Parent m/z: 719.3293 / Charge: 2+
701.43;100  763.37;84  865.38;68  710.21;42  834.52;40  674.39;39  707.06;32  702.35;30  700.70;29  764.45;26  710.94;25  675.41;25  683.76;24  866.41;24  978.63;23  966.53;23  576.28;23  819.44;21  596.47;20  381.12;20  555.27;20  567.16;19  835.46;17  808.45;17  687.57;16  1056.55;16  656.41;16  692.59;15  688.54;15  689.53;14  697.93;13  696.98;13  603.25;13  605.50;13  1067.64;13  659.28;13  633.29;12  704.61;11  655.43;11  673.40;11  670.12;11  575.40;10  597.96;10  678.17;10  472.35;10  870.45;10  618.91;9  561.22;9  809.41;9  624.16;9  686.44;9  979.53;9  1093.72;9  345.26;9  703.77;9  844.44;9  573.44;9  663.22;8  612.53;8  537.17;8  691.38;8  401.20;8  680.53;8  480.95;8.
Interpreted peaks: 576.28 y5; 707.06 y6 +M; 808.45 y7 +T; 865.38 y8 +G; 978.63 y9 +L; 633.29 y12^2+ +GDD; 345.26 b4; 480.95 y9-18^2+; 555.27 b6-18; 710.21 precursor-18^2+; 809.41 y7 isotope; 866.41 y8 isotope; 979.53 y9 isotope
Possible peptides: {"ATGDDLGTMSDQVK": "confident"}
Elemental formula: C57H96N16O25S
Monoisotopic mass: 1436.6453 Da
Precursor error: -0.9 ppm
Matched intensity: 24%
Cleavages seen: 7 of 13
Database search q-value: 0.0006

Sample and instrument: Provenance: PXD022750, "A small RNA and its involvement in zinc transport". The analysed material came from Haloferax volcanii. Recorded for this sample: strain: H66; genotype: wild type; material: cells; extract: cytosolic fraction; medium: Hv-Ca medium with uracil; time: exponential phase (OD650 0.6-0.74). The sample was digested using trypsin. Peptides were fragmented with CID and the spectra were recorded on LTQ Orbitrap Velos. Fragment masses are of low resolution, good to about 0.5 m/z.